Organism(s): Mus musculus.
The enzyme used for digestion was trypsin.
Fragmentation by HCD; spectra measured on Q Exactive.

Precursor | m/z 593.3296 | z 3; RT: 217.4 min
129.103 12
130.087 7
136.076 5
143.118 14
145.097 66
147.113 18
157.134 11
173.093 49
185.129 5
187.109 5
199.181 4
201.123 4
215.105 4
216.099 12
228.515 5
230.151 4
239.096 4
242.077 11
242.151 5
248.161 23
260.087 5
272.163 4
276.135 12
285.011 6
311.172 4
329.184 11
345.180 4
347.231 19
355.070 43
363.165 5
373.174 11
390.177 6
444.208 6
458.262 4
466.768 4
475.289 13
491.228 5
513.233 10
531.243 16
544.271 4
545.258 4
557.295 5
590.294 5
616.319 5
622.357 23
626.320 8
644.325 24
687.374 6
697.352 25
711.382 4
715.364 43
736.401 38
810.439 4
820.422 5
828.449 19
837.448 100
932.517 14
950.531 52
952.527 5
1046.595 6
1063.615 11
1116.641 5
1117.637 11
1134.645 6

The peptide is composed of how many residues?
17 amino acid residues.

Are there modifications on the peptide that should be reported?
No, none to report.

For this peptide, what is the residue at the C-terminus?
Lysine, symbol K.

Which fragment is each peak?
147.113: y1 | 248.161: y2 | 347.231: y3 | 475.289: y4 | 622.357: y5 | 736.401: y6 | 837.448: y7 | 950.531: y8 | 1063.615: y9 | 1134.645: y10 | 173.093: b2 | 272.163: b3 | 531.243: b6 | 644.325: b7 | 715.364: b8 | 828.449: b9 | 129.103: y1-H2O | 130.087: y1-NH3 | 230.151: y2-H2O | 458.262: y4-NH3 | 820.422: y7-NH3 | 932.517: y8-H2O | 466.768: y8-H2O^2 | 1046.595: y9-NH3 | 1116.641: y10-H2O | 1117.637: y10-NH3 | 513.233: b6-H2O | 626.320: b7-H2O | 697.352: b8-H2O | 810.439: b9-H2O | 145.097: a2 | 687.374: a8 | 157.134: int. IA-CO | 185.129: int. IA | 187.109: int. VD-CO | 201.123: int. VT | 215.105: int. VD | 216.099: int. TN | 242.077: int. DSG-H2O | 242.151: int. GIA | 260.087: int. DSG | 276.135: int. FQ | 311.172: int. LTN-H2O | 329.184: int. LTN | 363.165: int. TNF | 373.174: int. AVDS | 390.177: int. NFQ | 491.228: int. TNFQ

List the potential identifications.
TAVDSGIALLTNFQVTK (99%)

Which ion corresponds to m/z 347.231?
The ion observed at m/z 347.231 is y3. It represents the last 3 residues (VTK), charge 1+.

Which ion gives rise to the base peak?
Peak m/z 837.448 -> y7: the last 7 residues (TNFQVTK), charge 1+.